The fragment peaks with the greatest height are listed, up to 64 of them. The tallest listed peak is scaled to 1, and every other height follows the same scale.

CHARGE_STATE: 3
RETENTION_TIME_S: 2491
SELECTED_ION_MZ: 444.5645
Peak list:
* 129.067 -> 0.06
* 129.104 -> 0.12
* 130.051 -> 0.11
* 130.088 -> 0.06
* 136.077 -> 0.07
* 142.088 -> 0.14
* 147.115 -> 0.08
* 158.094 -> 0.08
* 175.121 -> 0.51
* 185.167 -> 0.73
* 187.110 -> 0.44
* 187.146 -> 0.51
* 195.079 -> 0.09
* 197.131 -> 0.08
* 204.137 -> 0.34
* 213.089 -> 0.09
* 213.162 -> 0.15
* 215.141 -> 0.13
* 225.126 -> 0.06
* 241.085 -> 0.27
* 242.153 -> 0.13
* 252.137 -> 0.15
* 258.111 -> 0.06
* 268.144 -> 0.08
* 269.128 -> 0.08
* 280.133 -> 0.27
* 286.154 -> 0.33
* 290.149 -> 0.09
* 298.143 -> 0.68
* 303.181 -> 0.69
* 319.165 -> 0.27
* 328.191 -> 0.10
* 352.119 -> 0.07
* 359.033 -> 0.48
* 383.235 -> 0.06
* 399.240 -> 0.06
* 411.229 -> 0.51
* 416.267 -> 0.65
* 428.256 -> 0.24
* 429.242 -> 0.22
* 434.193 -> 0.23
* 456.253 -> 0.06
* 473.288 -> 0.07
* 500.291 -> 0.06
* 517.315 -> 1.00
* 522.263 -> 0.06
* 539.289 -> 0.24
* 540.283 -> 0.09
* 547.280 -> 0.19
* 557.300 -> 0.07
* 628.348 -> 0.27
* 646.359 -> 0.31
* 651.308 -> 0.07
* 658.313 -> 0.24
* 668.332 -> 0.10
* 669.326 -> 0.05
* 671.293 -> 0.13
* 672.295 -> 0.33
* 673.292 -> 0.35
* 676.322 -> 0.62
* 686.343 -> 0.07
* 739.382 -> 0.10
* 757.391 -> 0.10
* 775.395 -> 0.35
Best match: EK(cm)LQEETLQR 0.75
Marked peaks:
y1-NH3 158.094
y1 175.121
int TL-CO 187.146
int TL-H2O 197.131
int TL 215.141
int LQ 242.153
int QE 258.111
y2-NH3 286.154
b2-H2O 298.143
y2 303.181
y3-NH3 399.240
b3-H2O 411.229
y3 416.267
int K(cm)LQ 428.256
b3 429.242
y4-NH3 500.291
y4 517.315
b4-H2O 539.289
b4 557.300
y5-H2O 628.348
y5 646.359
b5-H2O 668.332
b5 686.343
y6-H2O 757.391

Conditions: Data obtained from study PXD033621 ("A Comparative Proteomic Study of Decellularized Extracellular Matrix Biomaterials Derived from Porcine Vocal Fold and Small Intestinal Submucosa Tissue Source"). The origin of the sample is Sus scrofa. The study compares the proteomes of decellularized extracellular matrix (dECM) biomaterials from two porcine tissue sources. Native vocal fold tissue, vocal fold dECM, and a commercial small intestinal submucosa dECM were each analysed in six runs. Proteolytic enzyme: trypsin. Acquisition was done on Orbitrap Fusion.